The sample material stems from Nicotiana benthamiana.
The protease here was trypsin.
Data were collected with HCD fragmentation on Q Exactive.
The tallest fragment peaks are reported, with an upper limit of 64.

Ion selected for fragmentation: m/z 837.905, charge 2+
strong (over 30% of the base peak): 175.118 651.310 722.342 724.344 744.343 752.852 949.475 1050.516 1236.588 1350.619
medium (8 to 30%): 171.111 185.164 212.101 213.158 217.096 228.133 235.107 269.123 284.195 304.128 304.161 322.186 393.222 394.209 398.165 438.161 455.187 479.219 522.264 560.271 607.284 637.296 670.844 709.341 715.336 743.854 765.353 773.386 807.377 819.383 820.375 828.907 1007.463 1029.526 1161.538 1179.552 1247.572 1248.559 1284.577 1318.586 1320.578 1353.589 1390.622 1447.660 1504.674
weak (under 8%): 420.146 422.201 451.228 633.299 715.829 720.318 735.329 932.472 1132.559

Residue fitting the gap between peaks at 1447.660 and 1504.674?
Spacing 57.014 -> glycine (G), residue mass 57.021.

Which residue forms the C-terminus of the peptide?
Arginine, symbol R.

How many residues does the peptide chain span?
16 residues.

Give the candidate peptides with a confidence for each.
AVGPNGETLNAEEAFR
ID confidence: 99%
Also possible: none

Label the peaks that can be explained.
171.111 (b2) | 175.118 (y1) | 212.101 (internal PN) | 228.133 (b3) | 269.123 (internal GPN) | 322.186 (y2) | 393.222 (y3) | 398.165 (internal PNGE) | 422.201 (b5-NH3) | 479.219 (b6-NH3) | 522.264 (y4) | 607.284 (b7-H2O) | 633.299 (y5-H2O) | 651.310 (y5) | 715.336 (y13-H2O++) | 715.829 (y13-NH3++) | 722.342 (y6) | 724.344 (y13++) | 743.854 (y14-H2O++) | 744.343 (y14-NH3++) | 752.852 (y14++) | 828.907 (parent-H2O++) | 949.475 (y8) | 1007.463 (b11-NH3) | 1050.516 (y9) | 1161.538 (y10-H2O) | 1179.552 (y10) | 1236.588 (y11) | 1350.619 (y12) | 1447.660 (y13) | 1504.674 (y14)

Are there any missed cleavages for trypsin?
Missed cleavages: none.